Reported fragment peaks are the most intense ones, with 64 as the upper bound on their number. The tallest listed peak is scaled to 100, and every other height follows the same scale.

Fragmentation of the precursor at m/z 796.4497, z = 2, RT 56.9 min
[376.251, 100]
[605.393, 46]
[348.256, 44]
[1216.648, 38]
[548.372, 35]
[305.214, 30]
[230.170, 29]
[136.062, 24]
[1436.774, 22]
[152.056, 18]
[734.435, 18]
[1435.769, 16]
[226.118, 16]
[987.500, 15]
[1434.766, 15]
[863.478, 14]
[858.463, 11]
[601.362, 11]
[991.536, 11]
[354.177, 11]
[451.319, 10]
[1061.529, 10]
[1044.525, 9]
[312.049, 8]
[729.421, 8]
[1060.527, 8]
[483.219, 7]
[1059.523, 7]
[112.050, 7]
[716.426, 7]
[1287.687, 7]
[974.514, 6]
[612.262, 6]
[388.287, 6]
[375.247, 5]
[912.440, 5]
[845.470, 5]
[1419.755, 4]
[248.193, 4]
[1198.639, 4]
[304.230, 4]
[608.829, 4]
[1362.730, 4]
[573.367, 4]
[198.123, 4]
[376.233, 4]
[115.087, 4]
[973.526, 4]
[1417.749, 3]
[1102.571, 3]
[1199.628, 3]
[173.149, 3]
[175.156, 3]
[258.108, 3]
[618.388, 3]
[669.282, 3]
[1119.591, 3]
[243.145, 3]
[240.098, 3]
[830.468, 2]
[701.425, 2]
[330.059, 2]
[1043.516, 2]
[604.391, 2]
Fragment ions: 451.319 -> y1 | 548.372 -> y2 | 605.393 -> y3 | 734.435 -> y4 | 863.478 -> y5 | 991.536 -> y6 | 1119.591 -> y7 | 1216.648 -> y8 | 608.829 -> y8^2+ | 376.251 -> b1 | 601.362 -> b3 | 729.421 -> b4 | 858.463 -> b5 | 987.500 -> b6 | 1044.525 -> b7 | 716.426 -> y4-H2O | 845.470 -> y5-H2O | 973.526 -> y6-H2O | 974.514 -> y6-NH3 | 1102.571 -> y7-NH3 | 1198.639 -> y8-H2O | 1199.628 -> y8-NH3 | 348.256 -> a1 | 573.367 -> a3 | 701.425 -> a4 | 830.468 -> a5 | 198.123 -> int PQ-CO | 226.118 -> int PQ | 240.098 -> int QE-H2O | 258.108 -> int QE | 354.177 -> int PQQ | 483.219 -> int PQQE | 612.262 -> int PQQEE | 669.282 -> int PQQEEG | 305.214 -> intact tag
Hits:
* [TMTpro]-APQQEEGPK[TMTpro] - firm
Modified residues: a TMTpro tag on the N-terminus and a TMTpro tag on K9
Elemental formula: C57[13C]14H116N14[15N]4O22
Calculated mass: 1590.8863 Da
Share of listed intensity explained: 68%
Protein match: General transcription factor IIF subunit 1 (GTF2F1, P35269)
Residues whose order the peaks leave open: none

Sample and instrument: The sample is from Homo sapiens. The digest was prepared with trypsin. Recorded with HCD fragmentation (instrument: Orbitrap Exploris 480).